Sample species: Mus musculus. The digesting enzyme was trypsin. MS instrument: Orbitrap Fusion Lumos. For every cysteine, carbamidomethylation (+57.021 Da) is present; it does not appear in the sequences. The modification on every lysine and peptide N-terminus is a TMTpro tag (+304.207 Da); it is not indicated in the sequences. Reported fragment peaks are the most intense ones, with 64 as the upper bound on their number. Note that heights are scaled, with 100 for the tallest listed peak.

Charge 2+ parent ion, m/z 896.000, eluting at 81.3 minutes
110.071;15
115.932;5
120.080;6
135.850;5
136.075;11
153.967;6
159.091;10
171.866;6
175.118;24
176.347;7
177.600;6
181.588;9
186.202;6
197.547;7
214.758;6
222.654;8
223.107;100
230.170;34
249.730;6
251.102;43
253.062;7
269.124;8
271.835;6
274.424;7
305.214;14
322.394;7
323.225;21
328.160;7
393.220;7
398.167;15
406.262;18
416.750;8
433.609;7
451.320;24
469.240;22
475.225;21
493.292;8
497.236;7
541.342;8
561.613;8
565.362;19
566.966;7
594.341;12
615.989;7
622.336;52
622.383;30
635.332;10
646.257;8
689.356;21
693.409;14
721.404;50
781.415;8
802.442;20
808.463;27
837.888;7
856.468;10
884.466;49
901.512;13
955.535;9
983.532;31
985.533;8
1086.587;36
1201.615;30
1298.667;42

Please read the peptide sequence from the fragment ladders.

The precursor at m/z 896.000 with charge 2+ has a neutral mass of 1789.985 Da.

Start at 19.018 (water plus a proton) and follow the y series from the C-terminus:
y1 451.320: +432.302 = K(+304.21)
y? 565.362: +114.042 = tentatively N, or G + G
y? 622.383: +57.021 = G
y? 808.463: +186.080 = W
Beyond the last y ion, up to the whole peptide (MH+): 982.53 = a stretch of undetermined residues

b ladder from the N-terminus, baseline proton = 1.007:
b1 406.262: +405.255 = T with the terminal +304.21
b2 493.292: +87.030 = S
b3 622.336: +129.044 = E
b4 721.404: +99.068 = V
b5 884.466: +163.062 = Y
b6 983.532: +99.066 = V

So far the sequence reads TSEVYVWG{114.042}K, with masses in place of the unread parts.

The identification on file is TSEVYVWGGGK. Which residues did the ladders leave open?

- GG: calculated 114.043, observed 114.042
Its calculated mass is 1789.986 Da, and the precursor gives 1789.985.

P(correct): 99%
Labelled peaks:
622.336: b3
721.404: b4
884.466: b5
983.532: b6
622.383: y4
808.463: y5
451.320: y1
565.362: y3
406.262: b1
305.214: whole tag
693.409: a4
594.341: a3
136.075: immonium Y
856.468: a5
159.091: immonium W
955.535: a6
493.292: b2